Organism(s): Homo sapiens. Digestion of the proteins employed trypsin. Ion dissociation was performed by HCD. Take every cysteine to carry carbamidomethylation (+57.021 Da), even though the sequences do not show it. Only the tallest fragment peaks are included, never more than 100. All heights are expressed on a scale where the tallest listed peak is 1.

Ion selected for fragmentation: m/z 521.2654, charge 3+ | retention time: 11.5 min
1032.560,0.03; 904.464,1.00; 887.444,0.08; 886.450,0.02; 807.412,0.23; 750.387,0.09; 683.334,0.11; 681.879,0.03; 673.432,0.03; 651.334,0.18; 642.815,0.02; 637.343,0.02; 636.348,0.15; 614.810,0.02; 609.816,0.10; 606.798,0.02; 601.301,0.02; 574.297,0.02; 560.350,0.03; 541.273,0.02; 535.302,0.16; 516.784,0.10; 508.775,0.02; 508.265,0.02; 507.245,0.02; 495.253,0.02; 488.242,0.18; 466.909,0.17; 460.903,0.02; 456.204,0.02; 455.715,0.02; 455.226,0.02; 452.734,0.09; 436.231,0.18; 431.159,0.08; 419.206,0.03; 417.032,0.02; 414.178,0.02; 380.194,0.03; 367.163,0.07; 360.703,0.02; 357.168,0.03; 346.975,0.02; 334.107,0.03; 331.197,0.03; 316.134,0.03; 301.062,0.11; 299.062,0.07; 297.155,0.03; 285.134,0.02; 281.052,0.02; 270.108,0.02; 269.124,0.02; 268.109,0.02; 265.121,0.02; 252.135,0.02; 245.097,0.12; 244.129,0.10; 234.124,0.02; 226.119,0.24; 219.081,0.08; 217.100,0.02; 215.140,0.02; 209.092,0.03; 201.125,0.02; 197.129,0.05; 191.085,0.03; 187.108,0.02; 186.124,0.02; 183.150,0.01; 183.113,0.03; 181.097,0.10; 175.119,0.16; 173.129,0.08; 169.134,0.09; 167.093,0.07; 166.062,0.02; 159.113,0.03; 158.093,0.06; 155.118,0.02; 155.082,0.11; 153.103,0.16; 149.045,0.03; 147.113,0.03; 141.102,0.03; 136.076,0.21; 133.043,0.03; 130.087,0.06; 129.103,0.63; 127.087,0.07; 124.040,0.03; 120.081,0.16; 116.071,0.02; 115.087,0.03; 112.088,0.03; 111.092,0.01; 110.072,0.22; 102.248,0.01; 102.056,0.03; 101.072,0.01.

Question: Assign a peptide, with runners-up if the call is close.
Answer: VPM[Oxidation]ADKPGNTVNFR
Match confidence: almost certain
Could also be: none found

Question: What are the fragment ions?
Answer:
112.088	Imm-R-NH3
120.081	Imm-F
127.087	int(PG-CO)
155.082	int(PG)
158.093	y_1-NH3
169.134	a_2
173.129	int(TV-CO)
175.119	y_1
183.113	int(TV-H2O)
191.085	int(M[Oxidation]A-CO)
197.129	b_2
201.125	int(TV)
217.100	int(PM[Oxidation]-CO)
219.081	int(M[Oxidation]A)
244.129	int(DK)
245.097	int(PM[Oxidation])
269.124	int(PGN)
316.134	int(PM[Oxidation]A)
334.107	int(M[Oxidation]AD)
419.206	y_3-NH3
431.159	int(PM[Oxidation]AD)
436.231	y_3
452.734	y_8²⁺
488.242	y_13³⁺
516.784	y_9²⁺
535.302	y_4
574.297	y_10²⁺
601.301	y_11-NH3²⁺
609.816	y_11²⁺
636.348	y_5
651.334	y_12-CH4SO²⁺
683.334	y_12²⁺
750.387	y_6
807.412	y_7
886.450	y_8-H2O
887.444	y_8-NH3
904.464	y_8
1032.560	y_9